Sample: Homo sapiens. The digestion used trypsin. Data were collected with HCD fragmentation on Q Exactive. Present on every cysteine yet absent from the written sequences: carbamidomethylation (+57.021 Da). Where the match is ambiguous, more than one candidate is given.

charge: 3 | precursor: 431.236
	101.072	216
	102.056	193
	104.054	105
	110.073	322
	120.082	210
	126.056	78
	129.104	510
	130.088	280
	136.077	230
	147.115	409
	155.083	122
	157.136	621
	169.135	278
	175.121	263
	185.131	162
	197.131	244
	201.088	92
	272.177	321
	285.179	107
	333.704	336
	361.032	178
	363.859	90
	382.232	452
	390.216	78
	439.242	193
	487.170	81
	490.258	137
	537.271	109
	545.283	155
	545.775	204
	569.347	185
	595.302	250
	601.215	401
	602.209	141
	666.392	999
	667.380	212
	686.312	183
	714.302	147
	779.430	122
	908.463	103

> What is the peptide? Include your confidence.
1. ALQAEIAGHEPR, probability 0.99

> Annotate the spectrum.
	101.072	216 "imm Q"
	102.056	193 "imm E"
	104.054	105 "none"
	110.073	322 "imm H"
	120.082	210 "none"
	126.056	78 "none"
	129.104	510 "none"
	130.088	280 "none"
	136.077	230 "none"
	147.115	409 "none"
	155.083	122 "none"
	157.136	621 "a2"
	169.135	278 "none"
	175.121	263 "y1"
	185.131	162 "b2"
	197.131	244 "none"
	201.088	92 "none"
	272.177	321 "y2"
	285.179	107 "none"
	333.704	336 "none"
	361.032	178 "none"
	363.859	90 "none"
	382.232	452 "none"
	390.216	78 "y7^2"
	439.242	193 "none"
	487.170	81 "none"
	490.258	137 "y9^2"
	537.271	109 "none"
	545.283	155 "y10-H2O^2"
	545.775	204 "y10-NH3^2"
	569.347	185 "none"
	595.302	250 "y5"
	601.215	401 "none"
	602.209	141 "none"
	666.392	999 "none"
	667.380	212 "none"
	686.312	183 "none"
	714.302	147 "none"
	779.430	122 "y7"
	908.463	103 "y8"

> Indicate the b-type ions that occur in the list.
b2.